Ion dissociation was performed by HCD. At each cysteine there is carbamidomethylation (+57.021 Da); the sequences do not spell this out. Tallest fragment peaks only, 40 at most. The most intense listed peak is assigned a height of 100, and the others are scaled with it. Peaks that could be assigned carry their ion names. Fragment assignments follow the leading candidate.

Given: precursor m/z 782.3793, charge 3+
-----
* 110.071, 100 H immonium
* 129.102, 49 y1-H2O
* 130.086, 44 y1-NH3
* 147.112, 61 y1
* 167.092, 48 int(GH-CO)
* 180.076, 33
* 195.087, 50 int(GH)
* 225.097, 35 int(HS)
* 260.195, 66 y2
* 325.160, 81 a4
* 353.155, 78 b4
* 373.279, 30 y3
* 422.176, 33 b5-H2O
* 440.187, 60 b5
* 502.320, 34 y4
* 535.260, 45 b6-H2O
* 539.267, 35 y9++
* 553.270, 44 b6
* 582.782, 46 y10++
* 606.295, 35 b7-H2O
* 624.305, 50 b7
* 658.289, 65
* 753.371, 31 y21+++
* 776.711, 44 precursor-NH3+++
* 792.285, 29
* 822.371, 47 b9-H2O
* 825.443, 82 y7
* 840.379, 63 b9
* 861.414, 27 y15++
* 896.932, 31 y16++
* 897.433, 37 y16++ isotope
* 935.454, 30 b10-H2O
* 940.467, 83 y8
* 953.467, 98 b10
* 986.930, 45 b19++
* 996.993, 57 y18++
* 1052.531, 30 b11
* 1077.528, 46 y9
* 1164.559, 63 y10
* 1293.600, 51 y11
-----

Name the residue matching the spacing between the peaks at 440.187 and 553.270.
Between the peaks lies a gap of 113.083, matching leucine or isoleucine (L/I), for which the residue mass is 113.084.

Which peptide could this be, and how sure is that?
SAGHSLASELVESHDGHEEIIK (prob. 99%)